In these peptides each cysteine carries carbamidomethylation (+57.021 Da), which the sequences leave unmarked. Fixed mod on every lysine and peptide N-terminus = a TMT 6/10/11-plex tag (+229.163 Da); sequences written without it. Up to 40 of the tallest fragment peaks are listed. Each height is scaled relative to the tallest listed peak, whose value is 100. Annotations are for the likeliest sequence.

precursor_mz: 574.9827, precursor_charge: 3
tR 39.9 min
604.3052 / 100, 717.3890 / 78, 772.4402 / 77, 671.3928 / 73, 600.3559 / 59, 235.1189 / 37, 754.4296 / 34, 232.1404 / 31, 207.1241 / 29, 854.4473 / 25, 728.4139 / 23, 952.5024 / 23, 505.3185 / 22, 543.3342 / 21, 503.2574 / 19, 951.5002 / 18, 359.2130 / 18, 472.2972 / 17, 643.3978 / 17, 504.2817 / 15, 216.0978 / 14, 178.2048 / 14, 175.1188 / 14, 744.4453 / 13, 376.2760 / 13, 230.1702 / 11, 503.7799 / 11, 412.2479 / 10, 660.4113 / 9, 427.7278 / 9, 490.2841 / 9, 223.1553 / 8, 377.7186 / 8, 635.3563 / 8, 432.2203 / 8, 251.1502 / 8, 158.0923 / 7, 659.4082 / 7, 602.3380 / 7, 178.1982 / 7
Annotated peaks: 175.1188 y1 | 232.1404 y2 | 432.2203 y4 | 503.2574 y5 | 604.3052 y6 | 717.3890 y7 | 854.4473 y8 | 427.7278 y8 2+ | 951.5002 y9 | 359.2130 b1 | 472.2972 b2 | 543.3342 b3 | 600.3559 b4 | 671.3928 b5 | 772.4402 b6 | 503.7799 b8 2+ | 158.0923 y1-NH3 | 754.4296 b6-H2O | 643.3978 a5 | 744.4453 a6 | 207.1241 int. PH-CO | 223.1553 int. HI-CO | 235.1189 int. PH | 251.1502 int. HI | 230.1702 intact tag
Leading candidate: EIAGATPHITAAEGR (prob. 99%)
Modifications: only the fixed ones
Calculated monoisotopic mass: 1721.9263 Da
Intensity explained: 80%
Protein: MICOS complex subunit Mic60 (Immt, Q8CAQ8)
Protein positions: 315-329
Organism: Mus musculus

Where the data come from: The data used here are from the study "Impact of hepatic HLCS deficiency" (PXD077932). The sample comes from Mus musculus. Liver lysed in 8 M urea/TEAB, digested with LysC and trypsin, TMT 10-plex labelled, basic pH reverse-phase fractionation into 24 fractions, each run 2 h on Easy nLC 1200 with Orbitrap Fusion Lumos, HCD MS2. Experimental condition: run type: fraction series; material: liver; genotype: Hlcs floxed; time: 24 h fasted; tmt mix: eGFP-injected control and iCre-injected Hlcs liver knockout; fraction: 19. Digestion: trypsin. Which instrument and fragmentation? Orbitrap Fusion Lumos and HCD.